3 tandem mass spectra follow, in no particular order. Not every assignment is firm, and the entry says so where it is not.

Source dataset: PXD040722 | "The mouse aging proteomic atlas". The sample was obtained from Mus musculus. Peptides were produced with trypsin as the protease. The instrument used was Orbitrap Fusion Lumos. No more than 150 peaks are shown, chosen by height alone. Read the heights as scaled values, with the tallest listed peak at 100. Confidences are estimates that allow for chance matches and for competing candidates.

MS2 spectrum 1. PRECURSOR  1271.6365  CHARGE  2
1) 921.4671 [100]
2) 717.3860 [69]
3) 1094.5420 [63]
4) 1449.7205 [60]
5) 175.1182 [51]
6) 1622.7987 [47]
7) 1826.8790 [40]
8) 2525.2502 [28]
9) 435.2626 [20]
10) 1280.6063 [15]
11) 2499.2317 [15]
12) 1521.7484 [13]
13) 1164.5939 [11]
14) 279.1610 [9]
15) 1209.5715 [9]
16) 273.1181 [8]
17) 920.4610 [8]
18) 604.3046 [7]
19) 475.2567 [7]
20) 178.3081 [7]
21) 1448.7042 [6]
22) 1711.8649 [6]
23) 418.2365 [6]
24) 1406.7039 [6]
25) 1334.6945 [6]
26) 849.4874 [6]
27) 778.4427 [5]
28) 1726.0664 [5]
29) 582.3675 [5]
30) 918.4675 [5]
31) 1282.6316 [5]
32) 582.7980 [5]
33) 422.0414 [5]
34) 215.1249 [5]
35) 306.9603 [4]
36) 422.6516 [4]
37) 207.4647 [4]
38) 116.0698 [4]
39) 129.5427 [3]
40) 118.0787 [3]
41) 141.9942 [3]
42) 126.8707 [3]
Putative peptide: unknown
Precursor neutral mass: 2541.258 Da

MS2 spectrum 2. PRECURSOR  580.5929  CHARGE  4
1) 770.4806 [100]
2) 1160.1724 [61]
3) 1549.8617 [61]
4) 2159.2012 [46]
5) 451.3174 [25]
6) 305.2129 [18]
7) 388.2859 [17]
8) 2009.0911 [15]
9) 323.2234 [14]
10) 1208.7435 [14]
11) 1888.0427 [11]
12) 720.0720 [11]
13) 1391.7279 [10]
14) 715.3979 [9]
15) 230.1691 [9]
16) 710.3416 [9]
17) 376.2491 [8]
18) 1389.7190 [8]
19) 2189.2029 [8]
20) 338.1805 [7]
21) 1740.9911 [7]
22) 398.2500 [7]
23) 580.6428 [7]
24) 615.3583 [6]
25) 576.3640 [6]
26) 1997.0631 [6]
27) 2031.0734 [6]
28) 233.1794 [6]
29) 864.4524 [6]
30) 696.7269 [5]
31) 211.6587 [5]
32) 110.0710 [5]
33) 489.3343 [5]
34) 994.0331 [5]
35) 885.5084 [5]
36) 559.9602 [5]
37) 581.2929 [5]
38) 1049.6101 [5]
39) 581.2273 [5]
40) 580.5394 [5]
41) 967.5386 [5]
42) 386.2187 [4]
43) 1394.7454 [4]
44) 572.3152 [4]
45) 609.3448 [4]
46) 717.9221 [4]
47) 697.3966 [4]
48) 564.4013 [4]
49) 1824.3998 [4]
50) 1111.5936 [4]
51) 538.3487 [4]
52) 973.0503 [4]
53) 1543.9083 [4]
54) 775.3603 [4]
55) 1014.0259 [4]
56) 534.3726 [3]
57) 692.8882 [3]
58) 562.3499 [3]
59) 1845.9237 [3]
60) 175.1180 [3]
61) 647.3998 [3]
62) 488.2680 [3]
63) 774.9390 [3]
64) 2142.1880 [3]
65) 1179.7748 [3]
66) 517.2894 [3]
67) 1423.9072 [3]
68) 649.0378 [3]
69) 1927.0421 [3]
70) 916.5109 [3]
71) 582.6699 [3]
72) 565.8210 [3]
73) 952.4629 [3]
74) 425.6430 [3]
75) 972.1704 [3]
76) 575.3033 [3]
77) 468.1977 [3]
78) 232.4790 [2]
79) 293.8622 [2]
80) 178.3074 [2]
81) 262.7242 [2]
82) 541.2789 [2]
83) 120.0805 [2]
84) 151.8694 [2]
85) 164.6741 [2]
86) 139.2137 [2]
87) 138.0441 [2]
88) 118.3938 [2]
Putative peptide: unassigned
Precursor neutral mass: 2318.342 Da

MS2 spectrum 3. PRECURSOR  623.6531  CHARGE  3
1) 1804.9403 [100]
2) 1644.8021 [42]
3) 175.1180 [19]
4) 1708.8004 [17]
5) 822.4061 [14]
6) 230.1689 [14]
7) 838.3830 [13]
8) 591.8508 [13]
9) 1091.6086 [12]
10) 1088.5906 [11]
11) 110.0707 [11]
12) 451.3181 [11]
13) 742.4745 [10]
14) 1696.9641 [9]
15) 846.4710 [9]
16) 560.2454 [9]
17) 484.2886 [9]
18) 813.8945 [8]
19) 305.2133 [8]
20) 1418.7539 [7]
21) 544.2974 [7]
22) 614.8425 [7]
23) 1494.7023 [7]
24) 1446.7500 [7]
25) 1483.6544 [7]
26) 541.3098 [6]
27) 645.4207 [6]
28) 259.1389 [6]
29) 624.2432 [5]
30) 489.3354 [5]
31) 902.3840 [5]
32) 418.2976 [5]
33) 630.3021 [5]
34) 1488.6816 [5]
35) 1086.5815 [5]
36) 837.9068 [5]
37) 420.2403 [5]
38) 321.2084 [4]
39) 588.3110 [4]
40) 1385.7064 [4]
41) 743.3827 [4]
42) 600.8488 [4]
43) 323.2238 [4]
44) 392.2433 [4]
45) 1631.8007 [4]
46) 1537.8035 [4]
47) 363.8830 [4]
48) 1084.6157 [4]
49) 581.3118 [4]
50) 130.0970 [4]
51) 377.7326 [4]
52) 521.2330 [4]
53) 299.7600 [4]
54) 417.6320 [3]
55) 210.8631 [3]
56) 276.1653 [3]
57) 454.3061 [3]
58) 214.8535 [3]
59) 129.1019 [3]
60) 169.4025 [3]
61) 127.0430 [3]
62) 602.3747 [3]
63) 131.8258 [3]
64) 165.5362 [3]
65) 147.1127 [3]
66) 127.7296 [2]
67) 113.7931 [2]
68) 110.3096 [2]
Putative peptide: no reliable match
Precursor neutral mass: 1867.937 Da